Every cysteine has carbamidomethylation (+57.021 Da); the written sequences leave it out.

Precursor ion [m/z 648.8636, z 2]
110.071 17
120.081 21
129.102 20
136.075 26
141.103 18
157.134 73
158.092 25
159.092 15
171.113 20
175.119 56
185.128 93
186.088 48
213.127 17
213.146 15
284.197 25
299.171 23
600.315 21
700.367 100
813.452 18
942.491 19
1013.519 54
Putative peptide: ALVAELPEAVER
How sure: very high
Close rivals: none
Calculated monoisotopic mass: 1295.7085 Da
Intensity explained: 67%
Cleavages seen: 6 of 11
Precursor neutral mass: 1295.713 Da
Residues whose order the peaks leave open: A1-L2, P7-E11
Peak annotations: 157.13 is a2, 158.09 is y1-NH3, 171.11 is internal-VA, 175.12 is y1, 185.13 is b2, 284.20 is b3, 700.37 is y6, 813.45 is y7, 942.49 is y8, 1013.52 is y9

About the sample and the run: The sample material stems from Microbacterium sp. LEw-1055. Conditions of this sample: strain: Viu22. Proteolysis: trypsin. Spectrometer: Q Exactive HF.